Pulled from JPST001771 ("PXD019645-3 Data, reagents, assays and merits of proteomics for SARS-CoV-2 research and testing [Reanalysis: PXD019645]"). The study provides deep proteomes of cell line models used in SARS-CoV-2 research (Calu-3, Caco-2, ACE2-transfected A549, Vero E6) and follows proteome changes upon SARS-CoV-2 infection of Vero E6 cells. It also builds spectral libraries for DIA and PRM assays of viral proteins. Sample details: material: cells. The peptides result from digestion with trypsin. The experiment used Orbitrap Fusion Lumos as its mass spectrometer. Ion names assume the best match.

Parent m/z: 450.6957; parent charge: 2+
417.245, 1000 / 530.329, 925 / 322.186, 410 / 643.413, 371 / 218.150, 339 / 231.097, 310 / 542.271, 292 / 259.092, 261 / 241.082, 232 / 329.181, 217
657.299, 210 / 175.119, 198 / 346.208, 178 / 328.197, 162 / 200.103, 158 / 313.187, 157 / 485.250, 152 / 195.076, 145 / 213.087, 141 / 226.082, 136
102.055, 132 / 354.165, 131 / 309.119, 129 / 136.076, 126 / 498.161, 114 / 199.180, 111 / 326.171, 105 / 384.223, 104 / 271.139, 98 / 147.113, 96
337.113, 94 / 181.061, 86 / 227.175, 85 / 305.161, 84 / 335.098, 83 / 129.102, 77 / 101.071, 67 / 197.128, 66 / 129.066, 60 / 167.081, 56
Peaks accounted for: 175.119 is y1 | 322.186 is y2 | 485.250 is y3 | 542.271 is y4 | 657.299 is y5 | 305.161 is y2-NH3 | 226.082 is b2-H2O | 102.055 is a1 | 136.076 is imm. Y
Best hit: ENDGYFR (near certain, 99%)
Formula: C39H53N11O14 | Monoisotopic mass: 899.3773 Da | Mass error: -0.6 ppm | Matched intensity: 22% | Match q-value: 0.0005